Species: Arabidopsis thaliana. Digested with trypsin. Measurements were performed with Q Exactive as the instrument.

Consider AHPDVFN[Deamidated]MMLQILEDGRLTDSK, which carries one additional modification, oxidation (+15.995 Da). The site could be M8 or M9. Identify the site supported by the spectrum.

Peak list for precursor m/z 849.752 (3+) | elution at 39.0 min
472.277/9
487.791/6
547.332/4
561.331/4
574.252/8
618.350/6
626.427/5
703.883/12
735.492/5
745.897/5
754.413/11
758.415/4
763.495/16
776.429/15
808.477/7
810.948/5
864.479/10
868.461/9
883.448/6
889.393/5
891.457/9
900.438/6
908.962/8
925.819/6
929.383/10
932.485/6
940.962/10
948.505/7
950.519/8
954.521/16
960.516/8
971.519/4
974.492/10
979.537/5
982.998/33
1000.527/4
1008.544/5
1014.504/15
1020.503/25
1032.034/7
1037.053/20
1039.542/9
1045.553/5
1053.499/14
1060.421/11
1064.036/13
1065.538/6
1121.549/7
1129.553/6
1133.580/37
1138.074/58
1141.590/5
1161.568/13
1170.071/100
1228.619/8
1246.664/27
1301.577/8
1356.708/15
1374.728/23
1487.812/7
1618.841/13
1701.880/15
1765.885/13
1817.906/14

For b8 at 929.383 and y14 at 1618.841, M8 gives a match and placement on M9 gives none. The modification is assigned to M8: AHPDVFN[Deamidated]M[Oxidation]MLQILEDGRLTDSK.

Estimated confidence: fairly high, 95%
Alternatives: AHPDVFN[Deamidated]MM[Oxidation]LQILEDGRLTDSK, very low, 5%
Fragment ions for the leading candidate: y7 776.429, y8 891.457, y9 1020.503, y10 1133.580, y11 1246.664, y12 1374.728, y13 1487.812, y14 1618.841, y15 1765.885, y15^2 883.448, y16^2 940.962, y17^2 1014.504, y18^2 1064.036, y19^2 1121.549, y20^2 1170.071, b8 929.383, b9 1060.421, b11 1301.577, y7-18 758.415, y12-18 1356.708, y15-64 1701.880, y16-64^2 908.962, y18-64^2 1032.034, y20-64^2 1138.074, y20-17^2 1161.568, int PDVFN[Deamidated] 574.252